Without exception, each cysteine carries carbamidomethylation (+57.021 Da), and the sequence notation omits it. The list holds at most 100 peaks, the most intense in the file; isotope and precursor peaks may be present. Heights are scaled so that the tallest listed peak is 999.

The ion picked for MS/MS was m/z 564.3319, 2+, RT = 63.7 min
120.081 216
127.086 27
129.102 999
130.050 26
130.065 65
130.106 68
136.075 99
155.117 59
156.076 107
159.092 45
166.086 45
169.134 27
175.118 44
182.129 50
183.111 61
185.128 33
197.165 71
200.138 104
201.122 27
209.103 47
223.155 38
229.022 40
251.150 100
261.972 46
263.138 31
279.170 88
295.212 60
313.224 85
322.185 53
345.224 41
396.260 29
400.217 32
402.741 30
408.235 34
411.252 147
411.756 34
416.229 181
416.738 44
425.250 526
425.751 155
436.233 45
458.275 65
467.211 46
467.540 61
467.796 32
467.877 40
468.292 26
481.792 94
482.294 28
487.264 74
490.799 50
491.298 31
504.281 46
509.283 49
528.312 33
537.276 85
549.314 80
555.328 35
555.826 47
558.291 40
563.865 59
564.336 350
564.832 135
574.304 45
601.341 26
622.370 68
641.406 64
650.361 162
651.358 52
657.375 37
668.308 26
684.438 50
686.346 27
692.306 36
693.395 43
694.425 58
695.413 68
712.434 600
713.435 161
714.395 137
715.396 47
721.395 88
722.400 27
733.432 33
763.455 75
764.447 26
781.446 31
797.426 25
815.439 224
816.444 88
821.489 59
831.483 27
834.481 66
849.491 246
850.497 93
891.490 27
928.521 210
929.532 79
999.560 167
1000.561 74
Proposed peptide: KALTGGIAHLF
Match probability: 99%
Modified residues: none
Calculated mass: 1126.6499 Da
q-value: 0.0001
Protein: Dihydrolipoyl dehydrogenase, mitochondrial (DLD, P09622)
Position in protein: 132-142
Taxon: Homo sapiens
Peak identities: 120.081: imm F, 166.086: y1, 182.129: b2-H2O, 183.111: b2-NH3, 185.128: internal-AL, 200.138: b2, 209.103: internal-AH, 223.155: internal-HL-CO, 251.150: internal-HL, 279.170: y2, 295.212: b3-H2O, 313.224: b3, 322.185: internal-IAH, 396.260: b4-H2O, 416.229: y3, 416.738: b9-NH3²⁺, 425.250: b9²⁺, 425.751: b9²⁺ iso1, 481.792: b10²⁺, 482.294: b10²⁺ iso1, 487.264: y4, 528.312: b6, 555.328: prec-H2O²⁺, 555.826: prec-H2O²⁺ iso1, 641.406: b7, 657.375: y6, 684.438: a8, 694.425: b8-H2O, 695.413: b8-NH3, 712.434: b8, 713.435: b8 iso1, 714.395: y7, 715.396: y7 iso1, 797.426: y8-H2O, 815.439: y8, 816.444: y8 iso1, 831.483: b9-H2O, 849.491: b9, 850.497: b9 iso1, 928.521: y9, 929.532: y9 iso1, 999.560: y10, 1000.561: y10 iso1

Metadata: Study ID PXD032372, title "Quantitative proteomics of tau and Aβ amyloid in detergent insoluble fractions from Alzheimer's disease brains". Sample from Homo sapiens. Conditions of this sample: material: frontal cortex; clinical group: Alzheimer's disease. Enzyme: Lys-N. Acquired on Orbitrap Eclipse with HCD.